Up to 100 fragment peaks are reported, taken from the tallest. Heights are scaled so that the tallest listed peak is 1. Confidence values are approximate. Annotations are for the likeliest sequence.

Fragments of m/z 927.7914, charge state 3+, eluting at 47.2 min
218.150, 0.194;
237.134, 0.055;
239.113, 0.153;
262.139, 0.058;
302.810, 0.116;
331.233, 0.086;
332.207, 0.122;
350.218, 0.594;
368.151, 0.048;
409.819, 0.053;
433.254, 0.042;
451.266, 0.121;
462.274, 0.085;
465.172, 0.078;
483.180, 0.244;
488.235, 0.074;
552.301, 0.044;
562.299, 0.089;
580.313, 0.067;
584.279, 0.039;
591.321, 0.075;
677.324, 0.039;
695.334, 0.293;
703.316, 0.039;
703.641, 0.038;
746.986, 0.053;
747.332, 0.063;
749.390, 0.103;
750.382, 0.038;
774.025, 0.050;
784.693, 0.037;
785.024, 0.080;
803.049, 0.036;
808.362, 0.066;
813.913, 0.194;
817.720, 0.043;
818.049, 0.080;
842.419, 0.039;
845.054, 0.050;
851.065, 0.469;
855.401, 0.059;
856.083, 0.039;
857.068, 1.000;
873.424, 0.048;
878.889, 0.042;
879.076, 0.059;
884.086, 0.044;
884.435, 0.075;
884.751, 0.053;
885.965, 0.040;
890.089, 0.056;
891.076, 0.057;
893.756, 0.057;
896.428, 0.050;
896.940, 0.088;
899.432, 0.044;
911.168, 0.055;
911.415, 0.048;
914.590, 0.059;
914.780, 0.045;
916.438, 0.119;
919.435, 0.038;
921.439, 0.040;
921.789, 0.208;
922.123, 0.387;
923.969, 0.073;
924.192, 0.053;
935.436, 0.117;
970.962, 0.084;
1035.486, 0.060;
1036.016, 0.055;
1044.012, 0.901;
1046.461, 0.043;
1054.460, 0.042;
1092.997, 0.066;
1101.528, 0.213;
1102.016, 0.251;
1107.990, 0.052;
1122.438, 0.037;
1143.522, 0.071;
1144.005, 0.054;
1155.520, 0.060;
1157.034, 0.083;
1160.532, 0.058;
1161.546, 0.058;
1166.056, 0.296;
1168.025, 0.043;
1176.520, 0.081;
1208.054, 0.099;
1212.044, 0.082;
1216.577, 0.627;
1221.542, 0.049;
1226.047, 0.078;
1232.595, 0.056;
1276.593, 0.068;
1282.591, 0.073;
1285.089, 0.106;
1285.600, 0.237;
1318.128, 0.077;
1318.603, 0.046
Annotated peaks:
ion	m/z
y2	218.150
internal VH	237.134
internal HT	239.113
y3	331.233
b3-H2O	332.207
b3	350.218
b4-H2O	433.254
b4	451.266
y4	462.274
internal HTED	483.180
y9++	552.301
b5-H2O	562.299
b5	580.313
y5	591.321
b6-H2O	677.324
b6	695.334
y12++	749.390
y13++	813.913
y21+++	857.068
y22+++	890.089
b8-H2O	921.439
precursor-H2O+++	921.789
precursor-NH3+++	922.123
y17-NH3++	1035.486
y17++	1044.012
y18-NH3++	1092.997
y18++	1101.528
b10	1155.520
y19-H2O++	1157.034
b19++	1160.532
y19++	1166.056
y20-NH3++	1208.054
y20++	1216.577
b20++	1226.047
y21-NH3++	1276.593
b21++	1282.591
y21++	1285.089
y21++ iso1	1285.600
b22++	1318.128
Candidate peptides: {"LVHTEDPFTDEHKERQEVEMLAK": "99%"}
Elemental formula: C120H189N33O41S; Calculated monoisotopic mass: 2780.3439 Da; Intensity explained: 64%; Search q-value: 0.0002; Organism: Mus musculus; Observed mass: 2780.352 Da; Order not fixed by the main ion series: P7-D10, H12-E14, R15-V18

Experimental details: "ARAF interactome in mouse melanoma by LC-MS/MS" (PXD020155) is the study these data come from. The sample was taken from Mus musculus. The sample: strain: NRAS-mutated mouse melanoma cells; material: cultured melanoma cells; medium: HAM F-12 with 10% fetal bovine serum; extract: anti-ARAF immunoprecipitation, on-bead tryptic digest. Protease for the digest: trypsin. Peptides were fragmented with HCD and the spectra were recorded on Q Exactive HF-X.